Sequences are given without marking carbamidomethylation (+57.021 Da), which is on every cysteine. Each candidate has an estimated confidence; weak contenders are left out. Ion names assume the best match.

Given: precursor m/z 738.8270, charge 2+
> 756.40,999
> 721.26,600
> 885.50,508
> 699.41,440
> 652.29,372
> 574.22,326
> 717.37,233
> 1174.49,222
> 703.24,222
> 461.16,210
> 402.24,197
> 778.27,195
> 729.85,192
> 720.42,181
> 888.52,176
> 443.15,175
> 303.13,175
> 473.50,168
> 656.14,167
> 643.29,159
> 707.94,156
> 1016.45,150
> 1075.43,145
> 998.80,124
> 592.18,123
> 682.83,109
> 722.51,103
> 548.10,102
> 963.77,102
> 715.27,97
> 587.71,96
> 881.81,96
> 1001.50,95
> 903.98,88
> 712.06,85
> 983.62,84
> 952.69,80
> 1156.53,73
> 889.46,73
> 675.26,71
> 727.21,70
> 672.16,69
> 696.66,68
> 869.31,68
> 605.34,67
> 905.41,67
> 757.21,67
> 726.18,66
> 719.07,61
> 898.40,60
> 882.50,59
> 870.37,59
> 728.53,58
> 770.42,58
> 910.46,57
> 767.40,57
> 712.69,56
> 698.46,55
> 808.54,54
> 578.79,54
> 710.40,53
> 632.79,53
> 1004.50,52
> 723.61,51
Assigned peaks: 402.24 is y3+; 699.41 is y6+; 756.40 is y7+; 885.50 is y8+; 1016.45 is y9+; 587.71 is y11++; 652.29 is y12++; 461.16 is b4+; 592.18 is b5+; 721.26 is b6+; 778.27 is b7+; 1004.50 is b9+; 1075.43 is b10+; 443.15 is b4-H2O+; 574.22 is b5-H2O+; 703.24 is b6-H2O+; 303.13 is b2+ or y2+; 1174.49 is b11+ or y11+; 729.85 is p-H2O++; 757.21 is y7+ 13C
Likeliest peptide: (ac)-MEGTMEGPEAVQR
Match confidence: almost certain
Precursor error: +0.7 ppm
Cleavages seen: 8 of 12
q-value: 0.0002
Organism: Mus musculus
Precursor neutral mass: 1475.639 Da
Stretches of unproven order: G3-T4, P8-E9, V11-R13

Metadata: Source species: Mus musculus. Protein cleavage by trypsin. Instrument and fragmentation method: LTQ Orbitrap Elite, CID. Fragment masses are of low resolution, good to about 0.5 m/z.